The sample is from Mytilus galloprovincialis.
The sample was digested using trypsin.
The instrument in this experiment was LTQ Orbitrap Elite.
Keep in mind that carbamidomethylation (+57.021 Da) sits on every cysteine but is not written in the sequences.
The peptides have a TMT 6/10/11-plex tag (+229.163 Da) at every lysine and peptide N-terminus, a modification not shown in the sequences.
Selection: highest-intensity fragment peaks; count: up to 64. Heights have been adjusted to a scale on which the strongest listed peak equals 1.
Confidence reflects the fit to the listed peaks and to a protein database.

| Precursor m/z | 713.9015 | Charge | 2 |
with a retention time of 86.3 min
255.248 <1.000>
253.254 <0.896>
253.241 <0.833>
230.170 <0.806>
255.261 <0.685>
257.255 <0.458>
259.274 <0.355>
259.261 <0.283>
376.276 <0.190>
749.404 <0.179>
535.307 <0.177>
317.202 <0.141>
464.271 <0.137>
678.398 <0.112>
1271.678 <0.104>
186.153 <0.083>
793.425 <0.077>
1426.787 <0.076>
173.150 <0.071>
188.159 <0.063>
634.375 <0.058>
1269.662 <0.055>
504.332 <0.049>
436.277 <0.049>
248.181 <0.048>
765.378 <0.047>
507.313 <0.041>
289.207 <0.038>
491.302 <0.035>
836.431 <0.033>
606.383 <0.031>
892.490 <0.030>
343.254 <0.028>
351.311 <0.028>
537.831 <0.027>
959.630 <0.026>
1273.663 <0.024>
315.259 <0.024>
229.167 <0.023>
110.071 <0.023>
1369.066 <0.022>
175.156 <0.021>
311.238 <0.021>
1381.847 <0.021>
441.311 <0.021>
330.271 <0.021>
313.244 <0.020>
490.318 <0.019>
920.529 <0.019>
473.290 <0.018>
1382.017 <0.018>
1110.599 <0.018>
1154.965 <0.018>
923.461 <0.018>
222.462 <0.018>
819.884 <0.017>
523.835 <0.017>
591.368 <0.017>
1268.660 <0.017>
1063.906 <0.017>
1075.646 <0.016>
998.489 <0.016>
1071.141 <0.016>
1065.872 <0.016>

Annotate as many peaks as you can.
y1 (376.276) | y2 (504.332) | y3 (591.368) | y4 (678.398) | y5 (793.425) | y6 (892.490) | y8 (1110.599) | b1 (317.202) | b2 (464.271) | b3 (535.307) | b4 (634.375) | b5 (749.404) | b6 (836.431) | b7 (923.461) | a1 (289.207) | a2 (436.277) | a3 (507.313) | a4 (606.383) | prec (1426.787) | whole tag (230.170)

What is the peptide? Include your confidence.
- SFAVDSSQK, 99%

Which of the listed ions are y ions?
y1, y2, y3, y4, y5, y6 and y8.

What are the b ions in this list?
b1, b2, b3, b4, b5, b6 and b7.